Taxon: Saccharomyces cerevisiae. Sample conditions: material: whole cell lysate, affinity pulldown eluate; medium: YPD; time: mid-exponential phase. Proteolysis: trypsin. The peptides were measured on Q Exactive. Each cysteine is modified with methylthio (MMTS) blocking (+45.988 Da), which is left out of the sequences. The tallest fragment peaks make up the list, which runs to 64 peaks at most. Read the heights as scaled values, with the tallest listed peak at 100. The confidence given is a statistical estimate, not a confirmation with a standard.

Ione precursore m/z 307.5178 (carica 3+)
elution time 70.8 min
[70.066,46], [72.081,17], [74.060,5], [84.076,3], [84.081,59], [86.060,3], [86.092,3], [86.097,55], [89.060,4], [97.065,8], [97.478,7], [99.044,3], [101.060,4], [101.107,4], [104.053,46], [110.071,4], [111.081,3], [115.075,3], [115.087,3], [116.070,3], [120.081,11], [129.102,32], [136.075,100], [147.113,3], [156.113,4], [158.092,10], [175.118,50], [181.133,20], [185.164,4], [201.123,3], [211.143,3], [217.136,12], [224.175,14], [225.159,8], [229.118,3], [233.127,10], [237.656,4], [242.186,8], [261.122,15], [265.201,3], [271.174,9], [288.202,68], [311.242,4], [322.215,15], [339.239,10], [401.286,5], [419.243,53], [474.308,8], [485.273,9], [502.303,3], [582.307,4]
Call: KLPYMIR
Estimated probability: 0.99
Modifications: none
Calculated mass: 919.5313 Da
Precursor error: +0.2 ppm
Matched intensity: 78%
Bonds covered: 5 of 6
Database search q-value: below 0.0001
Protein: Ribosome biogenesis protein UTP30 (UTP30, P36144)
Location: 149-155
Observed mass: 919.532 Da
Peak labels: y1 at 175.118, y2 at 288.202, y3 at 419.243, y4 at 582.307, b2 at 242.186, b3 at 339.239, b4 at 502.303, y1-NH3 at 158.092, y2-NH3 at 271.174, b2-H2O at 224.175, b2-NH3 at 225.159, b3-NH3 at 322.215, b4-NH3 at 485.273, a1 at 101.107, a3 at 311.242, a4 at 474.308, int LP at 211.143, int PY-CO at 233.127, int PY at 261.122, Imm-P at 70.066, Imm-K-NH3 at 84.081, Imm-L/I at 86.097, Imm-M at 104.053, Imm-Y at 136.075